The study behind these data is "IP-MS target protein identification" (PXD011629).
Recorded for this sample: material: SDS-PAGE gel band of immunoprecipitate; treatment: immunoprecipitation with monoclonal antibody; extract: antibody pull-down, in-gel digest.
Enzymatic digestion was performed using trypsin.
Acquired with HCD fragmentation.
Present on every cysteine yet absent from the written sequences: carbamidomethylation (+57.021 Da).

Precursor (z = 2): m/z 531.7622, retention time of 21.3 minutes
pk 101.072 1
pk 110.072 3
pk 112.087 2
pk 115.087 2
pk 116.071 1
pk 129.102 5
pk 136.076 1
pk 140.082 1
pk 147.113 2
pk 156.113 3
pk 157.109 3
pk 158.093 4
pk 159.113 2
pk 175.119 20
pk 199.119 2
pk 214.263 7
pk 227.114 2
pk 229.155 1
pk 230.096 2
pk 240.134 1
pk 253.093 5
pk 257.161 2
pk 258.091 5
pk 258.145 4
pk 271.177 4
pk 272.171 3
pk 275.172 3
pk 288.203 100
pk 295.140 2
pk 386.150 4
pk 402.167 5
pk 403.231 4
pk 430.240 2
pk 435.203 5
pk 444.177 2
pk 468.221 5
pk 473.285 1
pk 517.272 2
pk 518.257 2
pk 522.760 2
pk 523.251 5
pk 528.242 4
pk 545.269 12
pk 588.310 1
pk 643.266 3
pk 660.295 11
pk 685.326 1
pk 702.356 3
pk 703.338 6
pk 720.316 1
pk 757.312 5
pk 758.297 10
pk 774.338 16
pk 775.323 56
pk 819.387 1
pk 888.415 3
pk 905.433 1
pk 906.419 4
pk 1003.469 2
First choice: RSVSDN(deam)DIR
Est. probability: 99%
Mods: deamidation on N6 | Calculated monoisotopic mass: 1061.5102 Da | Mass error: -0.3 ppm | Intensity explained: 70% | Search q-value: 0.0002 | Neutral mass: 1061.510 Da
Assigned peaks:
ion	m/z
y_2	288.20
b_7	775.32
y_1	175.12
b_5	545.27
b_6	660.30
b_7-NH3	758.30
p-NH3^2	523.25
b_7-H2O	757.31
y_2-NH3	271.18
b_5-NH3	528.24
y_8	906.42
y_1-NH3	158.09
y_3	403.23
b_6-NH3	643.27
b_8	888.42
y_1-H2O	157.11
y_4	518.26
p-H2O^2	522.76
b_2-NH3	227.11
imm R-NH3	112.09
a_5	517.27
b_4	430.24
y_7	819.39
y_6	720.32